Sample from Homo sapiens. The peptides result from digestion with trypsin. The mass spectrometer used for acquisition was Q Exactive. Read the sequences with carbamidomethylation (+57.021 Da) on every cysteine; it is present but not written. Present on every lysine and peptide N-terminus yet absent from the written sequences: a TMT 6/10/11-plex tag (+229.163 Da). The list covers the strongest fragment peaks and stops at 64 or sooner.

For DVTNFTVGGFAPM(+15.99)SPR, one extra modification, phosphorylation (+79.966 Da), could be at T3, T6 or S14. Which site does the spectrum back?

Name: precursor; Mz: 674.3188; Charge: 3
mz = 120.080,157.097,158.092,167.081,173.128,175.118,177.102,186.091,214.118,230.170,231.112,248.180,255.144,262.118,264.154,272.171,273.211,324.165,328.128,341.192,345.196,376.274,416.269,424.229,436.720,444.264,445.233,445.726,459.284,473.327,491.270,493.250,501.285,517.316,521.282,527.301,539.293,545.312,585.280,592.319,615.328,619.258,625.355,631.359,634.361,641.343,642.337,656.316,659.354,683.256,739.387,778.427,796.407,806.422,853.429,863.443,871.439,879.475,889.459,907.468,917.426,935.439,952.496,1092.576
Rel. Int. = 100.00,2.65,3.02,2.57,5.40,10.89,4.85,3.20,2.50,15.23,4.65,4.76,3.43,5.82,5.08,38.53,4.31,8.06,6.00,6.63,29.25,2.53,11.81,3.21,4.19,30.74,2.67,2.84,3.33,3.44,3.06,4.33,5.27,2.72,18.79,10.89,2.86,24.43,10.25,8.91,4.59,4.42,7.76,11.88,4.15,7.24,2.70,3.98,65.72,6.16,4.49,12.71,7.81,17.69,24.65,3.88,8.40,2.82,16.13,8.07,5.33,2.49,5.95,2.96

Site: S14. Peptide: DVTNFTVGGFAPM(+15.99)S(+79.97)PR. The signal assigned to y5 at 683.256 and b6 at 907.468 is compatible with S14 and not with T6. The assignment to S14 agrees with b3 at 545.312, b4 at 659.354 and b5 at 806.422, while the assignment to T3 does not.

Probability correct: 0.99
Matched peaks: {"120.080": "Imm-F", "157.097": "internal-VG", "158.092": "y1-NH3", "175.118": "y1", "214.118": "internal-VGG", "230.170": "tag ion", "255.144": "y2-NH3", "262.118": "internal-NF", "272.171": "y2", "341.192": "y3-H3PO4", "345.196": "b1", "416.269": "a2", "444.264": "b2", "517.316": "a3", "527.301": "b3-H2O", "545.312": "b3", "585.280": "y5-H3PO4", "619.258": "y5-CH4SO", "631.359": "a4", "641.343": "b4-H2O", "656.316": "y6-H3PO4", "659.354": "b4", "683.256": "y5", "778.427": "a5", "806.422": "b5", "879.475": "a6", "889.459": "b6-H2O", "907.468": "b6", "917.426": "y9-H3PO4"}